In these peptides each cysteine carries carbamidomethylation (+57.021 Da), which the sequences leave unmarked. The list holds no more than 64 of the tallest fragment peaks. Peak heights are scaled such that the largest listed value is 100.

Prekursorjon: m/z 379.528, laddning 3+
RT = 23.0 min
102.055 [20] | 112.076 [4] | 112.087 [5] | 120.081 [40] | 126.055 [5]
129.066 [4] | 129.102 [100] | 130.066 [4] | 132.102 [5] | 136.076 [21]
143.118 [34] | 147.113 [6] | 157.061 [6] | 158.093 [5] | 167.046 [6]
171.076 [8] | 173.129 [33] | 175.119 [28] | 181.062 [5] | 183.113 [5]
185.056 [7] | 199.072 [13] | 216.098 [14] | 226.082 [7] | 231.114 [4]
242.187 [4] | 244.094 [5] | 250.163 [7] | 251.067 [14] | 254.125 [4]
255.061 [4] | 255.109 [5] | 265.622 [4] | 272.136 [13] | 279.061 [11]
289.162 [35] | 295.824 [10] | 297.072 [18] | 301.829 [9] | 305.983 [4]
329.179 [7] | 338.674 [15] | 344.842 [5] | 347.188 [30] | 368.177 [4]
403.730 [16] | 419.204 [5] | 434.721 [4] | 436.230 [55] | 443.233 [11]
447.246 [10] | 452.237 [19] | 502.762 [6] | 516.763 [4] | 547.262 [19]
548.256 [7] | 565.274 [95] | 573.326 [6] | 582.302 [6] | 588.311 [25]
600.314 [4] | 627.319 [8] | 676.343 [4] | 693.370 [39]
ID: NESLKEFNR (secure, 99%)
Mods: none
Calculated mass: 1135.5622 Da
Matched intensity: 50%
Bond coverage: 7 of 8
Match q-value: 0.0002
From protein: Arginine--tRNA ligase (argS, Q189Q7)
Peak identities: y1 +R (175.119), y2 +N (289.162), y3 +F (436.230), y4 +E (565.274), y5 +K (693.370), y5^2 (347.188), y6^2 +L (403.730), y7^2 +S (447.246), b2 +NE (244.094), y1-17 (158.093), y2-17 (272.136), y3-17 (419.204), y4-18 (547.262), y5-17 (676.343), y5-17^2 (338.674), y8-18^2 (502.762), b2-18 (226.082), a2 (216.098), LK internal (242.187), Imm-E (102.055), Imm-R-17 (112.087), Imm-F (120.081)

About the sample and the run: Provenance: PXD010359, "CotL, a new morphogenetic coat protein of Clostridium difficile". Derived from Clostridioides difficile 630. Sample details: strain: 630; material: spores; extract: total spore proteins, urea 8 M. Proteins were cut into peptides with trypsin. Fragmentation: HCD; instrument: Q Exactive HF.